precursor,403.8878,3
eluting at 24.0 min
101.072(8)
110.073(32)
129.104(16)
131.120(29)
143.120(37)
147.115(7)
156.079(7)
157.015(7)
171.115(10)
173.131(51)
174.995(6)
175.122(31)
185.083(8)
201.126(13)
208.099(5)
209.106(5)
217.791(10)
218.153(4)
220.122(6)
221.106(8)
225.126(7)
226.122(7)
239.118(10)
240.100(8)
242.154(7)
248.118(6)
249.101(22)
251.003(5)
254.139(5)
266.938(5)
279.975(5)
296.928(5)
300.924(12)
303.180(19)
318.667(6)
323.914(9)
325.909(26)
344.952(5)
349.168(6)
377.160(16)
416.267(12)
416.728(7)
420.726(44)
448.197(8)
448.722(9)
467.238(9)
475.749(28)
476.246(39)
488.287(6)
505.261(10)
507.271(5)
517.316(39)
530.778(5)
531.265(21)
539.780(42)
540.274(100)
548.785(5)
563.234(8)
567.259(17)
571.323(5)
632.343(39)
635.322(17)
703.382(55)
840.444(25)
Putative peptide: LQQHADTLQR (0.99)
Modifications: none
Chemical formula: C50H84N18O17
Monoisotopic mass: 1208.6262 Da
Precursor error: +12.7 ppm
Protein match: ATP-dependent helicase/nuclease subunit A (addA, A0A9Q3SWN8)
Assigned peaks: 101.072 [imm(Q)] | 110.073 [imm(H)] | 175.122 [y1+] | 209.106 [int. HA] | 225.126 [b2-NH3+] | 242.154 [b2+] | 254.139 [b4++] | 303.180 [y2+] | 416.267 [y3+] | 420.726 [y7++] | 475.749 [y8-H2O++] | 476.246 [y8-NH3++] | 507.271 [b4+] | 517.316 [y4+] | 539.780 [y9-H2O++] | 540.274 [y9-NH3++] | 548.785 [y9++] | 632.343 [y5+] | 703.382 [y6+] | 840.444 [y7+]

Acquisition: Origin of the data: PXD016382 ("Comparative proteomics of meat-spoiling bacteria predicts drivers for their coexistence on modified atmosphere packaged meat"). Conditions of this sample: material: bacterial cells; medium: meat simulation medium; time: exponential growth phase. Protein cleavage by trypsin. Precursors were fragmented using HCD; instrument: Q Exactive HF-X.